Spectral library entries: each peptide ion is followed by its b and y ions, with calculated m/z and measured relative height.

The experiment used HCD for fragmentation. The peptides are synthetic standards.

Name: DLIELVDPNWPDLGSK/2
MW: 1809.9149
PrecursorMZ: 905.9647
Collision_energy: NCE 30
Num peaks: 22
147.113 4 y1
229.118 55 b2
234.145 4 y2
291.166 17 y3
342.202 40 b3
404.250 21 y4
471.245 68 b4
507.256 3 y9(2+)
519.277 3 y5
564.770 1 y10(2+)
584.329 26 b5
616.330 92 y6
683.397 5 b6
798.424 1 b7
802.409 19 y7
916.452 6 y8
1013.505 100 y9
1128.532 43 y10
1195.599 2 b10
1227.600 20 y11
1340.684 7 y12
1469.727 6 y13

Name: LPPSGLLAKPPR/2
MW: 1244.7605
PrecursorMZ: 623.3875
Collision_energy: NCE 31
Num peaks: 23
175.119 3 y1
211.144 14 b2
272.172 1 y2
308.197 1 b3
369.224 10 y3
395.229 1 b4
426.277 1 y8(2+)
452.250 2 b5
469.793 1 y9(2+)
497.319 3 y4
518.319 18 y10(2+)
565.334 3 b6
566.846 100 y11(2+)
568.357 6 y5
678.419 2 b7
681.441 4 y6
749.456 1 b8
794.525 1 y7
851.546 2 y8
877.551 2 b9
938.578 4 y9
1035.631 50 y10
1132.684 1 y11

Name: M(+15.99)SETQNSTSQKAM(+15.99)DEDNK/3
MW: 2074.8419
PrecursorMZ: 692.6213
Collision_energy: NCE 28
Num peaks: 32
147.113 7 y1
235.075 48 b2
261.156 46 y2
364.117 32 b3
376.183 6 y3
465.165 9 b4
483.713 10 y8(2+)
505.225 18 y4
547.743 6 y9(2+)
591.259 18 y10(2+)
593.224 4 b5
620.252 9 y5
641.783 16 y11(2+)
655.288 3 b12(2+)
685.299 32 y12(2+)
707.266 5 b6
742.320 59 y13(2+)
767.288 13 y6
794.299 3 b7
806.349 35 y14(2+)
838.325 24 y7
856.873 100 y15(2+)
908.354 7 b16(2+)
921.395 61 y16(2+)
964.911 49 y17(2+)
966.420 11 y8
1094.478 2 y9
1110.437 2 b10
1181.510 7 y10
1282.558 4 y11
1369.590 3 y12
1483.633 2 y13

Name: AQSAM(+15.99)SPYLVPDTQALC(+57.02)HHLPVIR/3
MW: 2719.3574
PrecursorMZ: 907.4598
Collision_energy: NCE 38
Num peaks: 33
175.119 30 y1
200.103 49 b2
287.135 24 b3
288.203 8 y2
358.172 6 b4
367.737 2 y6(2+)
387.271 3 y3
436.267 3 y7(2+)
484.324 100 y4
505.208 3 b5
516.282 3 y8(2+)
572.824 3 y9(2+)
592.240 2 b6
597.408 39 y5
608.343 4 y10(2+)
672.372 2 y11(2+)
722.896 16 y12(2+)
734.467 39 y6
780.409 4 y13(2+)
828.936 49 y14(2+)
871.526 27 y7
878.470 7 y15(2+)
1031.557 30 y8
1062.485 2 b19(2+)
1144.641 16 y9
1161.561 4 b11
1215.678 17 y10
1273.630 2 b23(2+)
1343.736 5 y11
1444.784 17 y12
1559.811 6 y13
1656.864 66 y14
1755.932 5 y15

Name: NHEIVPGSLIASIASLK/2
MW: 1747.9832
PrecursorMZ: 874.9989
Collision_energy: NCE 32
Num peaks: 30
147.113 4 y1
252.109 66 b2
260.197 2 y2
347.229 5 y3
381.152 77 b3
418.266 7 y4
474.251 2 b9(2+)
494.236 62 b4
530.793 4 b10(2+)
531.350 4 y5
566.311 3 b11(2+)
578.850 1 y12(2+)
593.304 40 b5
609.828 2 b12(2+)
618.382 10 y6
689.419 9 y7
802.503 4 y8
817.977 2 y16(2+)
834.410 1 b8
915.587 2 y9
947.495 4 b9
1002.619 2 y10
1059.641 5 y11
1131.616 1 b11
1156.694 100 y12
1218.648 1 b12
1255.762 25 y13
1368.846 12 y14
1402.769 1 b14
1497.889 12 y15

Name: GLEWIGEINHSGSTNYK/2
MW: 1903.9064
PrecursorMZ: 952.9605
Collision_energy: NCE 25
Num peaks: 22
147.113 8 y1
171.113 12 b2
300.155 17 b3
310.176 9 y2
486.235 38 b4
599.319 21 b5
653.805 8 y12(2+)
669.320 9 y6
710.347 7 y13(2+)
756.352 20 y7
785.383 14 b7
803.386 52 y14(2+)
867.908 18 y15(2+)
893.411 15 y8
898.467 11 b8
1007.454 35 y9
1012.510 6 b9
1120.538 18 y10
1149.569 10 b10
1249.581 13 y11
1306.602 100 y12
1419.686 21 y13

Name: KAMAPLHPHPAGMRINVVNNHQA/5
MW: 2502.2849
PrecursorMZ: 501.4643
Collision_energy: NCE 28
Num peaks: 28
178.090 3 y3(2+)
200.139 3 b2
218.114 17 y2
331.180 4 b3
355.172 8 y3
375.210 20 b7(2+)
384.543 6 b11(3+)
402.217 15 b4
423.736 5 b8(2+)
475.246 4 y13(3+)
492.266 94 b9(2+)
499.264 5 b14(3+)
499.270 5 b5
507.597 100 y14(3+)
574.973 24 b16(3+)
583.258 25 y5
585.634 14 y16(3+)
607.996 44 b17(3+)
612.354 15 b6
631.320 12 y17(3+)
676.846 36 y12(2+)
679.033 9 b19(3+)
701.366 24 y19(3+)
712.365 23 y13(2+)
717.047 16 b20(3+)
725.045 20 y20(3+)
749.413 12 b7
760.891 29 y14(2+)

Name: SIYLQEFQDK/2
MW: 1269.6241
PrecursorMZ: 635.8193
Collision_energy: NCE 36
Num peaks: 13
147.113 16 y1
201.123 100 b2
262.140 48 y2
364.187 41 b3
390.198 34 y3
397.688 1 y6(2+)
454.230 1 y7(2+)
477.271 2 b4
537.267 85 y4
666.309 56 y5
794.368 58 y6
907.452 54 y7
1070.515 48 y8